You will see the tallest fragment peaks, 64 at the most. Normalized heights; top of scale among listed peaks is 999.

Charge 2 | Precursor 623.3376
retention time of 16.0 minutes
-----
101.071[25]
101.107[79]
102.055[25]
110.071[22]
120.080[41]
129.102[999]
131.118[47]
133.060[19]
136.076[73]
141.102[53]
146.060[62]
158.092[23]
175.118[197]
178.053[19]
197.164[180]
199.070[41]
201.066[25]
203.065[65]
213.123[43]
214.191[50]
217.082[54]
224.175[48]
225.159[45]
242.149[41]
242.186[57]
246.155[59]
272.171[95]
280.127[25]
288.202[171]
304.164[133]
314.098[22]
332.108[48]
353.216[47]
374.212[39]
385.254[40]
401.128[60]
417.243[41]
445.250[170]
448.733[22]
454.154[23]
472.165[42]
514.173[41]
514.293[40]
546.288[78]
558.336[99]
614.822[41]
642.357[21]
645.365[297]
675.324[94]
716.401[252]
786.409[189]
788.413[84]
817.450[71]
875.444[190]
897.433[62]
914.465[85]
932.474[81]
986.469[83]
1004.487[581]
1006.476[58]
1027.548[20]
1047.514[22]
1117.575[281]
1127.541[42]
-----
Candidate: KIESLEEEIR
Assignment confidence: 0.85
Modified residues: none
Formula: C53H92N14O20
Calculated mass: 1244.6612 Da
Explained intensity: 36%
Residues the ladder does not order: none
Labelled peaks: 101.107 = a_1+, 102.055 = immonium E, 158.092 = y_1-NH3+, 175.118 = y_1+, 214.191 = a_2+, 224.175 = b_2-H2O+, 225.159 = b_2-NH3+, 242.186 = b_2+, 288.202 = y_2+, 353.216 = b_3-H2O+, 417.243 = y_3+, 546.288 = y_4+, 614.822 = parent-NH3++, 675.324 = y_5+, 788.413 = y_6+, 875.444 = y_7+, 986.469 = y_8-H2O+, 1004.487 = y_8+, 1117.575 = y_9+

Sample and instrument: The sample comes from Homo sapiens. Experimental condition: run type: fraction series; material: post-mortem brain tissue; clinical group: dementia; fraction: ERLIC fraction 24. The fragmentation method was HCD.